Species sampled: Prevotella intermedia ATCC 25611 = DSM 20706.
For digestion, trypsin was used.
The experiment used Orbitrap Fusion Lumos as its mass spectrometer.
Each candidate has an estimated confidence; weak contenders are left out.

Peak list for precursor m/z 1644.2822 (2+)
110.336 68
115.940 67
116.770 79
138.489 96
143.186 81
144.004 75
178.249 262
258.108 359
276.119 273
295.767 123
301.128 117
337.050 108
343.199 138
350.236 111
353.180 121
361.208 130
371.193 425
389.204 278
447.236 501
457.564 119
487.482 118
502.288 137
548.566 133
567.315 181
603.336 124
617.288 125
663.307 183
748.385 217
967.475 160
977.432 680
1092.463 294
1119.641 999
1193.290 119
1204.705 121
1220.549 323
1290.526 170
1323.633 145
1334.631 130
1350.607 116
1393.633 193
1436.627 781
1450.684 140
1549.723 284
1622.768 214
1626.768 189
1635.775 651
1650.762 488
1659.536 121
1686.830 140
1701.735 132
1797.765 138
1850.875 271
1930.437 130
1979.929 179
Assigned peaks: y12 1436.63, y8 977.43, precursor-NH3 2+ 1635.78, y3 447.24, y14 1650.76, b4-H2O 371.19, b3-H2O 258.11, y10 1220.55, y9 1092.46, y13 1549.72, b4 389.20, b3 276.12, y16 1850.88, b7-H2O 748.39, y25 2+ 1393.63, y5 663.31, y17 1979.93, b9 967.48, b5 502.29, a4 361.21, b6 603.34, int(HY) 301.13
Peptide: TSSIITYNSGNAVETVTISEKDGQETDHYK
Probability correct: 99%
Elemental formula: C139H219N37O55 | Theoretical neutral mass: 3286.5477 Da | Share of listed intensity explained: 58% | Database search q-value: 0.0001 | Neutral mass: 3286.550 Da